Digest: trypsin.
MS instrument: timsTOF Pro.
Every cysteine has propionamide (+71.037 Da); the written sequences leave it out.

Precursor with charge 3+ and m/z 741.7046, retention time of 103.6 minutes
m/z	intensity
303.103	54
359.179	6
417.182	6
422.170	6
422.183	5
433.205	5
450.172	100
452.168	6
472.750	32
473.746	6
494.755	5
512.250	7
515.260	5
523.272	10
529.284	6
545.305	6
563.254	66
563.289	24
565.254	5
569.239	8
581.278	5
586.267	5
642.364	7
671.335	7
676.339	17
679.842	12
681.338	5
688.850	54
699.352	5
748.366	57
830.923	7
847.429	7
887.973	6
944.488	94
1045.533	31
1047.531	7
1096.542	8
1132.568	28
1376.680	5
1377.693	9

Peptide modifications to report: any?
Yes, list acetylation on the N-terminus.

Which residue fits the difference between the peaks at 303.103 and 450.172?
Gap: 147.069 | Match: phenylalanine (F) | Residue mass: 147.068

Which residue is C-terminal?
K, lysine.

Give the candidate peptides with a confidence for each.
[Acetyl]-MEFLLGNPFSTPVGQCLEK
Reliability: very strong, 99%
Alternatives: n/a

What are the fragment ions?
563.289 y4; 748.366 y6; 847.429 y7; 944.488 y8; 472.750 y8 2+; 1045.533 y9; 523.272 y9 2+; 1132.568 y10; 688.850 y12 2+; 830.923 y15 2+; 303.103 b2; 450.172 b3; 563.254 b4; 676.339 b5; 679.842 y12-H2O 2+; 422.170 a3; 417.182 internal CLE

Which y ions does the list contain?
y4, y6, y7, y8, y9, y10, y12 and y15.

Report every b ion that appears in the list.
b2, b3, b4 and b5.

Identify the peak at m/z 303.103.
The signal at m/z 303.103 corresponds to b2, namely the first 2 residues (ME), charge 1+.

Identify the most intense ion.
m/z 450.172: b3, the first 3 residues (MEF), charge 1+.